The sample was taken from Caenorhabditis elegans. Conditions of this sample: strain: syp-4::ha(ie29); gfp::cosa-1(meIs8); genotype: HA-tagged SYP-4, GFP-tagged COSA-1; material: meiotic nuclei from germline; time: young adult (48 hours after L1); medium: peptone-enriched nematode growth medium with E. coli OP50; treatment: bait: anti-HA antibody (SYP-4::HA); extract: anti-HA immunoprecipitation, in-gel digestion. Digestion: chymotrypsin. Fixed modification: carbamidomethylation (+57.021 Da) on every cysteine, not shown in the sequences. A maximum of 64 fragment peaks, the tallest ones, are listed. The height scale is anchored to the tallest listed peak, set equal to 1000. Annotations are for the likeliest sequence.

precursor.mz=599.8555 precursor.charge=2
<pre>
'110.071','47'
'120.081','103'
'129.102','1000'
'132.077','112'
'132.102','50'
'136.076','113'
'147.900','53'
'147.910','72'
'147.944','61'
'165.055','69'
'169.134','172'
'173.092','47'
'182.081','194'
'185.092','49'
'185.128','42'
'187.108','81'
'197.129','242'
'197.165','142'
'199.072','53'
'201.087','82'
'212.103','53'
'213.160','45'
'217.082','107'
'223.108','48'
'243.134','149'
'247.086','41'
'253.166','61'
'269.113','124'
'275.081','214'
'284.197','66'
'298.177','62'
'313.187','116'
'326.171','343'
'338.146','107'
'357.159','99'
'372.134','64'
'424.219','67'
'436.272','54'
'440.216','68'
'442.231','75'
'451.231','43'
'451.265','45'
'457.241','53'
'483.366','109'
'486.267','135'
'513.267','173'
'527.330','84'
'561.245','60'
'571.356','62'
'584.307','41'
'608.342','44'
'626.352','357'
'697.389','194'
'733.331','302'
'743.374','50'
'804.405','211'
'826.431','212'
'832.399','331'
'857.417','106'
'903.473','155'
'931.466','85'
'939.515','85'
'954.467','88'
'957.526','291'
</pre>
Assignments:
| m/z | ion |
|---|---|
| 132.102 | y1 |
| 185.092 | b2 |
| 313.187 | b3 |
| 424.219 | b4-H2O |
| 442.231 | b4 |
| 513.267 | b5 |
| 608.342 | b6-H2O |
| 626.352 | b6 |
| 697.389 | b7 |
| 826.431 | b8 |
| 939.515 | b9 |
Hits:
1. PSKEAIAELKL	high
Calculated monoisotopic mass: 1197.6969 Da
Intensity explained: 18%
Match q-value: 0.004
Peptide ends: one end was not made by the enzyme
Stretches of unproven order: P1-S2